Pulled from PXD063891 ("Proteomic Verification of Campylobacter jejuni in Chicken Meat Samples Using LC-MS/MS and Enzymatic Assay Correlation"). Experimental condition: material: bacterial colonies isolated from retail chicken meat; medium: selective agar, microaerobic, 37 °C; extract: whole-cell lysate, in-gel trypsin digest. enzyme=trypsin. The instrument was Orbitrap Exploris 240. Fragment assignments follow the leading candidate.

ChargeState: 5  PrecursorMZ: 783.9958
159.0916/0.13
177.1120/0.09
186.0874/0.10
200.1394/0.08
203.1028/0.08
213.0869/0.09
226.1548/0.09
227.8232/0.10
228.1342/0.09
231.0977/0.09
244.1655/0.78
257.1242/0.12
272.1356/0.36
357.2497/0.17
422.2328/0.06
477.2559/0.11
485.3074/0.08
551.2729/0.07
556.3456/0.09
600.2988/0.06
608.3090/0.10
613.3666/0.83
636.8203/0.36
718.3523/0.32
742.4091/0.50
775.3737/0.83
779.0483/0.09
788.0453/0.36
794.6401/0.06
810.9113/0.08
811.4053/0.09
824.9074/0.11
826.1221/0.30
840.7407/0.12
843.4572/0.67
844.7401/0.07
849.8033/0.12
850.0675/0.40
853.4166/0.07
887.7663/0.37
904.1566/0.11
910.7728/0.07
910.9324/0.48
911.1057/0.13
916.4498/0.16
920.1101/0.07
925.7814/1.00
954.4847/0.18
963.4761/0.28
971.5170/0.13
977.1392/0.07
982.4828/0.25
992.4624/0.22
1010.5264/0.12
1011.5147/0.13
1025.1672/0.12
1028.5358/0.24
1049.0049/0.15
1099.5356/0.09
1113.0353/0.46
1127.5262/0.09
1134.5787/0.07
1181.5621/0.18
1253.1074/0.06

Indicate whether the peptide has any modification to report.
The answer is no.

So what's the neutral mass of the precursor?
Neutral mass = 5 × (m/z − 1.00728) = 3914.943 Da.

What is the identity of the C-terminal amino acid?
Lysine (K)

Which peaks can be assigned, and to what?
244.1655 y2 +PK, 357.2497 y3 +L, 485.3074 y4 +Q, 556.3456 y5 +A, 613.3666 y6 +G, 742.4091 y7 +E, 843.4572 y8 +T, 422.2328 y8^2, 971.5170 y9 +Q, 1028.5358 y10 +G, 1134.5787 y20^2, 272.1356 b2 +RD, 608.3090 b10^2, 636.8203 b11^2 +G, 718.3523 b12^2 +Y, 775.3737 b13^2 +N, 824.9074 b14^2 +V, 853.4166 b15^2 +G, 910.9324 b16^2 +D, 992.4624 b17^2 +Y, 1049.0049 b18^2 +L, 1113.0353 b19^2 +Q, 1181.5621 b20^2 +H, 788.0453 b20^3, 850.0675 b21^3 +W, 887.7663 b22^3 +L, 925.7814 b23^3 +N, 963.4761 b24^3 +I, 982.4828 b25^3 +G, 1025.1672 b26^3 +Q, 226.1548 y2-18, 954.4847 y9-17, 477.2559 y9-18^2, 1010.5264 y10-18, 1011.5147 y10-17, 186.0874 int. GQ, 200.1394 int. LN-28, 203.1028 int. TE-28, 213.0869 int. DP, 228.1342 int. LN, 231.0977 int. TE, 257.1242 int. GAQ, 551.2729 int. HWLN, 159.0916 immonium W

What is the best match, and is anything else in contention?
RDPMAMRPFIGYNVGDYLQHWLNIGQTEGAQLPK [99%]